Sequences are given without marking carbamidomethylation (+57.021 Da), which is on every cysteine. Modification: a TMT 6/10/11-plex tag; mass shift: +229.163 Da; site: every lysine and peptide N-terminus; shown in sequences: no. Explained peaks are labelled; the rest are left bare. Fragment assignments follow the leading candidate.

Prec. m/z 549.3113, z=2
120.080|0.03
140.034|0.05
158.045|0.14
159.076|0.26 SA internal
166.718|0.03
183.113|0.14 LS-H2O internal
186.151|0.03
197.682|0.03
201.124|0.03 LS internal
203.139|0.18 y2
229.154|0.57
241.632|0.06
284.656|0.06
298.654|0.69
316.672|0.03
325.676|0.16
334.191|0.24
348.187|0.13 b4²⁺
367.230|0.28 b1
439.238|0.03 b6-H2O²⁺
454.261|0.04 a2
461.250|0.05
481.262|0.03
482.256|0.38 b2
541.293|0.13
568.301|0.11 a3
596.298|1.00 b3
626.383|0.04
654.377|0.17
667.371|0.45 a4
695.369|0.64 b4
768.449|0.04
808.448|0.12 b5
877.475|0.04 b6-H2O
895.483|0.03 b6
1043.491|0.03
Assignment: HDNVLSAL (firm)
Monoisotopic mass: 1096.6080 Da
Share of listed intensity explained: 60%
Bond coverage: 6 of 7
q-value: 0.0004
Taxon: Homo sapiens
Specificity: one end was not made by the enzyme
Residues whose order the peaks leave open: A7-L8

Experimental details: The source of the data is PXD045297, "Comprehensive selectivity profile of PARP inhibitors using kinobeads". The sample under study is from Homo sapiens. Sample details: material: lysate mix of HEK293, K-562, HepG2 cells and placenta; method: kinobeads pull-down, TMT labelled. The digesting enzyme was trypsin.